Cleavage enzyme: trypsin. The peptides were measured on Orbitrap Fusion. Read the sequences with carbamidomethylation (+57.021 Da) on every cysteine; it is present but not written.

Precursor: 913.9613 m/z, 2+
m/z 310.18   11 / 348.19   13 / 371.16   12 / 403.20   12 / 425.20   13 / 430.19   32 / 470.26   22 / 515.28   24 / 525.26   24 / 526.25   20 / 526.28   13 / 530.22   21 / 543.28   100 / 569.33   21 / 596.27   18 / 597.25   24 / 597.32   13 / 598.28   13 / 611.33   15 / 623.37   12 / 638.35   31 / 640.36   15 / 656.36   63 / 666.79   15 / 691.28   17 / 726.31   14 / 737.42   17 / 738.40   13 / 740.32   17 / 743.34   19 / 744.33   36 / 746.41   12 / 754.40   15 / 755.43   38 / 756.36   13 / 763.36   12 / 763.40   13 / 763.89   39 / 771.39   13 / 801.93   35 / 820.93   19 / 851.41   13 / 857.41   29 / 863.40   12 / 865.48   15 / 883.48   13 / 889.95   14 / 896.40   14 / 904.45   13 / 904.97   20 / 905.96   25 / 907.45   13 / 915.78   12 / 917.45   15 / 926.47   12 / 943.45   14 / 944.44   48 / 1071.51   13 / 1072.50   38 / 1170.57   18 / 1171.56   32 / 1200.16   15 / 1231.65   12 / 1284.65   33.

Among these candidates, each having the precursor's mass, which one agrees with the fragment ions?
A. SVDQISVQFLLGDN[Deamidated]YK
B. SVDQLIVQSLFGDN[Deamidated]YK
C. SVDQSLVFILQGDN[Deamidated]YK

Result: B, SVDQLIVQSLFGDN[Deamidated]YK.

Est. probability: 0.95
Fragment matches: y2+ = 310.18, y3+ = 425.20, y5+ = 597.25, y6+ = 744.33, y7+ = 857.41, y8+ = 944.44, y9+ = 1072.50, y10+ = 1171.56, y11+ = 1284.65, y13++ = 763.40, b4+ = 430.19, b5+ = 543.28, b6+ = 656.36, b7+ = 755.43, b8+ = 883.48, y6-H2O+ = 726.31, y13-H2O++ = 754.40, b5-H2O+ = 525.26, b5-NH3+ = 526.25, b6-H2O+ = 638.35, b7-H2O+ = 737.42, b7-NH3+ = 738.40, b8-H2O+ = 865.48, precursor-H2O++ = 904.97, int(SLF) = 348.19, int(DQLI) = 470.26